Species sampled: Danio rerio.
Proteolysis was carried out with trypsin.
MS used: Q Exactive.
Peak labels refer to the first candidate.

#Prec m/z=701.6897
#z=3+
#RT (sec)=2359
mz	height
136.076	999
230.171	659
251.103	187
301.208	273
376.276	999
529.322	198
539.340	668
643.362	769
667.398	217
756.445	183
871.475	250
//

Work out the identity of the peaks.
mz,ion
136.076,Y immonium
376.276,y1
643.362,b4
539.340,y2
230.171,tag ion
301.208,b1
871.475,b6
667.398,y3
529.322,b3
756.445,b5

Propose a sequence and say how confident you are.
1. [+229.1629]-ALDNLDGTDYEQYK[+229.1629] (prob. 99%)

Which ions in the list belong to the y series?
y1, y2 and y3.